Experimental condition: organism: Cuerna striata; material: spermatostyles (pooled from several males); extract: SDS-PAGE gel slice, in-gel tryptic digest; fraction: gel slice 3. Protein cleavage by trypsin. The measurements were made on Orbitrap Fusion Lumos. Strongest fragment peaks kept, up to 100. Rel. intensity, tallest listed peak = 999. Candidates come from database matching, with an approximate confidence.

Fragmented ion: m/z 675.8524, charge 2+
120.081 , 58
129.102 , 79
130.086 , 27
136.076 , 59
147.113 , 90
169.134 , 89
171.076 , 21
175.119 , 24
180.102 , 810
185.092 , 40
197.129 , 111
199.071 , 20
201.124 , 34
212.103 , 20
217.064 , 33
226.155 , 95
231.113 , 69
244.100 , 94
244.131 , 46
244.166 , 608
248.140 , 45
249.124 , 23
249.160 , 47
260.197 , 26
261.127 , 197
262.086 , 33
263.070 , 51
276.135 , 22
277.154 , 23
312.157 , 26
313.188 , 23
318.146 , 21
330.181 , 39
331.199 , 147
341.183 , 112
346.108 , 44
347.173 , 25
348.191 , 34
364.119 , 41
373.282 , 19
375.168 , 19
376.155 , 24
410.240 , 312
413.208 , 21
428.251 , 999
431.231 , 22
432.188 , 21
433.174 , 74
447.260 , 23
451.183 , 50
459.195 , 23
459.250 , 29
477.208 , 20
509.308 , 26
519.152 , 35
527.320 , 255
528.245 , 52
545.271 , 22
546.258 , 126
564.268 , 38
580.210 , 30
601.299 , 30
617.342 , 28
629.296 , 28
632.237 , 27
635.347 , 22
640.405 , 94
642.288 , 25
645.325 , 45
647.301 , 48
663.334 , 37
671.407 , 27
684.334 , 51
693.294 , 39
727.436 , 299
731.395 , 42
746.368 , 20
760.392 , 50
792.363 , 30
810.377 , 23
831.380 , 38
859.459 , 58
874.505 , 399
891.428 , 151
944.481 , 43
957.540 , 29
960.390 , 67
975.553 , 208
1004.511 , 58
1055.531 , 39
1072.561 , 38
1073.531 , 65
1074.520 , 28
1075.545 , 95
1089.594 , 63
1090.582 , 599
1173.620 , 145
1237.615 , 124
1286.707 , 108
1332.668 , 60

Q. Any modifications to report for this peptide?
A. Yes, modified as follows: oxidation on M2 and deamidation on N3.

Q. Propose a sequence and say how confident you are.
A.
* IM[+15.9949]N[+0.9840]TFSIVPSPK: 0.99

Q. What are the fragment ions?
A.
120.081 Imm-F
129.102 y1-H2O
130.086 y1-NH3
147.113 y1
185.092 int(PS)
197.129 b2-CH4SO
201.124 int(SI)
226.155 y2-H2O
231.113 int(TF-H2O)
244.166 y2
249.124 int(TF)
261.127 b2
263.070 int(M[+15.9949]N[+0.9840])
312.157 b3-CH4SO
313.188 y3-H2O
330.181 int(FSI-H2O)
331.199 y3
346.108 int(M[+15.9949]N[+0.9840]T-H2O)
348.191 int(FSI)
364.119 int(M[+15.9949]N[+0.9840]T)
376.155 b3
410.240 y4-H2O
428.251 y4
447.260 int(FSIV)
451.183 int(N[+0.9840]TFS)
459.195 b4-H2O
477.208 b4
509.308 y5-H2O
527.320 y5
640.405 y6
647.301 b6-CH4SO
693.294 b6-H2O
727.436 y7
760.392 b7-CH4SO
859.459 b8-CH4SO
874.505 y8
957.540 y9-H2O
975.553 y9
1072.561 y10-H2O
1090.582 y10
1173.620 y11-CH4SO
1237.615 y11

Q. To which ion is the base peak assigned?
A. At m/z 428.251: y4, corresponding to the last 4 residues (PSPK), charge 1+.